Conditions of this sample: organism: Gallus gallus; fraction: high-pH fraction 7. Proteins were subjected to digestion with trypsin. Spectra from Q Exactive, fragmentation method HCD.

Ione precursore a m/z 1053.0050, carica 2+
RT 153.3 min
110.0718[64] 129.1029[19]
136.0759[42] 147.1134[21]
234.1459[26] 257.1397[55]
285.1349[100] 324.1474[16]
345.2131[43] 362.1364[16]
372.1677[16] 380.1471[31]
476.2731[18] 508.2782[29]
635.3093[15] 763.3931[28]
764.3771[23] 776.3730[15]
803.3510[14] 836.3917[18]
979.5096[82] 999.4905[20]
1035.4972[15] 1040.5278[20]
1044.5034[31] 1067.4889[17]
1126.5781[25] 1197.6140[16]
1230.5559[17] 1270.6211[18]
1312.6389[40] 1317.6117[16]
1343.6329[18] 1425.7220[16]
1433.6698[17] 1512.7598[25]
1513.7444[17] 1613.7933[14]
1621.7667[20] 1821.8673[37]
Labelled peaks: [(110.0718, "imm. H"), (129.1029, "y1-H2O"), (136.0759, "imm. Y"), (147.1134, "y1"), (234.1459, "y2"), (257.1397, "a2"), (285.1349, "b2"), (372.1677, "b3"), (476.2731, "y4"), (635.3093, "y11 2+"), (763.3931, "y7"), (836.3917, "b7"), (1044.5034, "prec-NH3 2+")]
Leading candidate: HFSLSTYTEYISAEELSK
How sure: 0.90
Lower-ranked matches: none close
PTMs: none; Monoisotopic mass: 2104.0001 Da; Precursor mass error: -2.2 ppm; Explained intensity: 42%; Bonds covered: 7 of 17; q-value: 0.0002; Source protein: RING-type E3 ubiquitin transferase (RNF123, A0A8V1A7T1); Location: 1210-1227; Organism: Gallus gallus; Neutral mass: 2103.995 Da; Order taken from the database: H1-F2, L4-Y7, T8-I11, S12-E14, E15-L16